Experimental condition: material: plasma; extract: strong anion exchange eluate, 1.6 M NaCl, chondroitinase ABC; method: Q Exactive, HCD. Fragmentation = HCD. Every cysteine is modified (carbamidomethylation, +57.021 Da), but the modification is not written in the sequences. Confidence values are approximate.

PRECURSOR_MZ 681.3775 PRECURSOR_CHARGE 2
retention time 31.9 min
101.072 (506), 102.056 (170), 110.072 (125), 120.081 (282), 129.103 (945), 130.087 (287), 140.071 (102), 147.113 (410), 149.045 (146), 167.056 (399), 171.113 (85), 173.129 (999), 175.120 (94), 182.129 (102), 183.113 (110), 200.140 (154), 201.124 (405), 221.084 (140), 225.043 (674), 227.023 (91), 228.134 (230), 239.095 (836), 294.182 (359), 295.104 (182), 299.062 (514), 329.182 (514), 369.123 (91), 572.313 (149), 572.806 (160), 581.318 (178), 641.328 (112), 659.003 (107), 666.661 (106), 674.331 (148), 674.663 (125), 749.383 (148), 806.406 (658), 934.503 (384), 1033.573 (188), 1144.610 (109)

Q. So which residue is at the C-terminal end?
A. Lysine, K.

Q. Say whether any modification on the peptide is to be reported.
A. No reportable modification.

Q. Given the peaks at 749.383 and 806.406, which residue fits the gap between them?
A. The gap is 57.023, which matches glycine (G), residue mass 57.021.

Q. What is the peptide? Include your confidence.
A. TVQVKGPTQEFK
Confidence in the match: 99%
Alternatives: none close

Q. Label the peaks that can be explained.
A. 147.113: y1, 294.182: y2, 749.383: y6, 806.406: y7, 934.503: y8, 1033.573: y9, 581.318: y10²⁺, 201.124: b2, 329.182: b3, 129.103: y1-H2O, 130.087: y1-NH3, 1144.610: y10-NH3, 572.313: y10-H2O²⁺, 572.806: y10-NH3²⁺, 183.113: b2-H2O, 173.129: a2, 200.140: internal-VQ-CO, 228.134: internal-VQ, 101.072: immonium Q, 102.056: immonium E, 120.081: immonium F

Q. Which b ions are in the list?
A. b2 and b3.

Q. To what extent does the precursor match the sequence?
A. Calculation gives m/z 681.3748, hence an error of +3.9 ppm.

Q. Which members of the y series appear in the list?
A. y1, y2, y6, y7, y8, y9 and y10.